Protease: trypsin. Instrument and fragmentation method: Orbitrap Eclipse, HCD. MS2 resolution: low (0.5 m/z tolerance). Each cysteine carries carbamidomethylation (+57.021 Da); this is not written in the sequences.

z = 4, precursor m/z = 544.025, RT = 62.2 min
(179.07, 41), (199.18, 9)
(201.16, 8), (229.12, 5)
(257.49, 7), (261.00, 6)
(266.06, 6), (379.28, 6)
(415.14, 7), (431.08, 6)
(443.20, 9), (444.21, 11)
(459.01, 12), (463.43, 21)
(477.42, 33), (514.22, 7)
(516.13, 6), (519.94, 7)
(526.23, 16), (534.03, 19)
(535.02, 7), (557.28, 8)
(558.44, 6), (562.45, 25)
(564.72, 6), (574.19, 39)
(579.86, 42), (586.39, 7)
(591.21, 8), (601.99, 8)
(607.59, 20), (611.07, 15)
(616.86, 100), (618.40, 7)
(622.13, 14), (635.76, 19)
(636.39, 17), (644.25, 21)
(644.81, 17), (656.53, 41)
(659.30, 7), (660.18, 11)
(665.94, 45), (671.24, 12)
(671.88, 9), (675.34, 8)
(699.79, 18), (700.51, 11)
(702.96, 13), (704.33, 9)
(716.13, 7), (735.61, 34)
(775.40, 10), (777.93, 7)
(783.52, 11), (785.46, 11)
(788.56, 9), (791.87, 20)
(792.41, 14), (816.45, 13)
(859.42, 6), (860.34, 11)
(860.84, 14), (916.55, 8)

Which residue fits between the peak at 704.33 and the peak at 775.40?
Here the gap is 71.07, a match for alanine (A) with its residue mass of 71.04.

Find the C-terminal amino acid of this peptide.
The residue is cysteine (C).

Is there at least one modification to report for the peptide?
Negative.

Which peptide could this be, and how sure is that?
YSRPAQLHIGFQALHQFC, confident, 99%

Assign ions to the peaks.
m/z 179.07: y1
m/z 379.28: a3
m/z 477.42: b8 2+
m/z 534.03: b9 2+
m/z 562.45: b10 2+
m/z 574.19: b15 3+ or y4-NH3
m/z 591.21: y4
m/z 611.07: y10 2+
m/z 616.86: b16 3+
m/z 635.76: b11 2+
m/z 665.94: b17 3+
m/z 675.34: a6
m/z 699.79: b12 2+
m/z 704.33: y5
m/z 735.61: b13 2+
m/z 775.40: y6
m/z 791.87: b14 2+
m/z 816.45: b7
m/z 860.84: b15 2+

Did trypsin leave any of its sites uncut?
No site was missed.

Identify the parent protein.
Ubiquitin-like modifier-activating enzyme 1 (Uba1, Q02053), residues 323 to 340.

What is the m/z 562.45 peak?
You are looking at b10 2+ at m/z 562.45, which corresponds to the first 10 residues (YSRPAQLHIG), charge 2+.